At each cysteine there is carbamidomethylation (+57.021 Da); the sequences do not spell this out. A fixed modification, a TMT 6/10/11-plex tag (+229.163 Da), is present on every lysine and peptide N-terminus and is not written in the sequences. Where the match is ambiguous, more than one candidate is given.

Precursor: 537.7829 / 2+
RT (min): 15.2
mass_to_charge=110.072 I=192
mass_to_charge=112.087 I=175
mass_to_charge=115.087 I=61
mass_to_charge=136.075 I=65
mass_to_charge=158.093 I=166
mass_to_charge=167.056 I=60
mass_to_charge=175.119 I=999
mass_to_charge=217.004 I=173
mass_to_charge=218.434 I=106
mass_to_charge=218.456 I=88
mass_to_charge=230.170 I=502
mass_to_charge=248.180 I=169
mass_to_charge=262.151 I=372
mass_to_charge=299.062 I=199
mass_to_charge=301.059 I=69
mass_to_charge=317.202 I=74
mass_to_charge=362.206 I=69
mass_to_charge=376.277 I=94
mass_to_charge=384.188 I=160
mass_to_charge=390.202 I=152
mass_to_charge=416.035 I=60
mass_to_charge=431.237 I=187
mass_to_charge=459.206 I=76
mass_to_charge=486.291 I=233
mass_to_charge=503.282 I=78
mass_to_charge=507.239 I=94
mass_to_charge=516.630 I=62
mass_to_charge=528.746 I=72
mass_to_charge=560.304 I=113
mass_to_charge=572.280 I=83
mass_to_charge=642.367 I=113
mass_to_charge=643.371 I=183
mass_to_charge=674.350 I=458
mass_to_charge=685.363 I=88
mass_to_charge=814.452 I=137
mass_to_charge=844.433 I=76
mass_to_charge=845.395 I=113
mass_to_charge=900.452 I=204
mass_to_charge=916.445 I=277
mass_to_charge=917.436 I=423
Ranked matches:
1. CLGNPER (98%)
Modifications: only the fixed ones
Calculated mass: 1073.5491 Da
Backbone bonds with an ion: 5 of 6
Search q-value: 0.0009
From protein: V-type proton ATPase catalytic subunit A (Atp6v1a, A0A1W2Q641)
Residues: 440-446
Taxon: Rattus norvegicus
Measured neutral mass: 1073.551 Da
Peak labels: 112.087 (immonium R-NH3), 158.093 (y1-NH3), 175.119 (y1), 230.170 (intact tag), 362.206 (a1), 384.188 (y3-NH3), 390.202 (b1), 503.282 (b2), 560.304 (b3), 572.280 (y5), 674.350 (b4), 685.363 (y6), 900.452 (b6)

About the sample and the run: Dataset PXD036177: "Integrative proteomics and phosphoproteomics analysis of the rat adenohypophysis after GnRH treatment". Species of origin: Rattus norvegicus. Adenohypophysis lysed in 8 M urea, reduced, alkylated, trypsin digested, TMT labelled, high-pH reverse-phase fractionated, IMAC phosphopeptide enrichment; EASY-nLC 1200 nanoLC coupled to Q Exactive HF-X, DDA, MaxQuant. The sample: material: adenohypophysis; multiplexed conditions: negative control and GnRH (gonadorelin) treated. Digestion enzyme: trypsin. Fragmentation mode: HCD.